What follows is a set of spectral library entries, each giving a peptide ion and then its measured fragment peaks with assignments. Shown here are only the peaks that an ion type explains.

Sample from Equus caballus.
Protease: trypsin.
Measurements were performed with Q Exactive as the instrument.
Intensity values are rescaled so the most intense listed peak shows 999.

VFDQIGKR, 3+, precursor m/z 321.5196
(101.071 125) imm Q
(112.087 10) imm R-NH3
(120.081 999) imm F
(158.093 20) y_1-NH3
(175.119 238) y_1
(186.124 49) int. GK
(219.149 67) a_2
(235.108 83) int. FD-CO
(244.093 91) int. DQ
(247.145 12) b_2
(263.103 54) int. FD
(286.187 14) y_2-NH3
(301.193 15) y_5^2
(303.214 25) y_2
(343.209 45) y_3-NH3
(360.236 261) y_3
(391.161 32) int. FDQ
(456.292 20) y_4-NH3
(473.320 187) y_4
(584.352 77) y_5-NH3
(601.378 133) y_5
(699.379 21) y_6-NH3
(716.405 197) y_6
(863.473 20) y_7
Assignment confidence: 0.99